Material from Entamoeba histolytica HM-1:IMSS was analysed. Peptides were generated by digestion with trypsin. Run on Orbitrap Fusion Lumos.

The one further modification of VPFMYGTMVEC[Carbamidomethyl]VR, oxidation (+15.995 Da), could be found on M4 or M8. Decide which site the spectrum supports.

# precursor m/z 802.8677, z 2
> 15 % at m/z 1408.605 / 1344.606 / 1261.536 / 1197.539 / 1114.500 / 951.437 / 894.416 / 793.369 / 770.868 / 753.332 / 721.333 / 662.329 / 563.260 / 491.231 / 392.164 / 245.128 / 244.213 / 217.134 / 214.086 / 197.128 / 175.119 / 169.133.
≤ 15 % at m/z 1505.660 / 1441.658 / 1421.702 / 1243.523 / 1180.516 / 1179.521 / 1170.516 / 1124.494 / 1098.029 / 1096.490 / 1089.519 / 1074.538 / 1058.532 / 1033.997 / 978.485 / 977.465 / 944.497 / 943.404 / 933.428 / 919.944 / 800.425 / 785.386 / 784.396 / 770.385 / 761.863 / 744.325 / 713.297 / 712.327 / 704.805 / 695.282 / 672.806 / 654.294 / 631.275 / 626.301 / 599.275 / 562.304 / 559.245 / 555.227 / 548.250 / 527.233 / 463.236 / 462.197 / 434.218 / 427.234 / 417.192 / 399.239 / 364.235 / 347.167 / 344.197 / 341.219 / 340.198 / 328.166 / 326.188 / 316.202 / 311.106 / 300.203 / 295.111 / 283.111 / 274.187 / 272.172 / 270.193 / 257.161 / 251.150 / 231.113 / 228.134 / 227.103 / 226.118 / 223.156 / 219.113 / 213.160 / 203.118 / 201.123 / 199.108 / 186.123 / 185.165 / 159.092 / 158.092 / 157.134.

VPFM[Oxidation]YGTMVEC[Carbamidomethyl]VR, modified at M4. For y7 at 894.416, y8 at 951.437 and y9 at 1114.500, M4 gives a match and placement on M8 gives none.

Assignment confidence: very high
Identified fragments: 175.119 = y1, 274.187 = y2, 434.218 = y3, 563.260 = y4, 662.329 = y5, 793.369 = y6, 894.416 = y7, 951.437 = y8, 1114.500 = y9, 1261.536 = y10, 631.275 = y10 2+, 1408.605 = y11, 704.805 = y11 2+, 1505.660 = y12, 753.332 = y12 2+, 197.128 = b2, 344.197 = b3, 491.231 = b4, 654.294 = b5, 943.404 = b8, 158.092 = y1-NH3, 257.161 = y2-NH3, 417.192 = y3-NH3, 933.428 = y8-H2O, 1096.490 = y9-H2O, 1197.539 = y10-CH4SO, 1243.523 = y10-H2O, 599.275 = y10-CH4SO 2+, 1344.606 = y11-CH4SO, 672.806 = y11-CH4SO 2+, 1441.658 = y12-CH4SO, 721.333 = y12-CH4SO 2+, 744.325 = y12-H2O 2+, 326.188 = b3-H2O, 427.234 = b4-CH4SO, 169.133 = a2, 316.202 = a3, 463.236 = a4, 626.301 = a5, 770.868 = prec-CH4SO 2+, 217.134 = PF-CO internal, 245.128 = PF internal, 283.111 = M[Oxidation]Y-CO internal, 295.111 = FM[Oxidation] internal, 311.106 = M[Oxidation]Y internal, 392.164 = PFM[Oxidation] internal, 555.227 = PFM[Oxidation]Y internal, 713.297 = PFM[Oxidation]YGT internal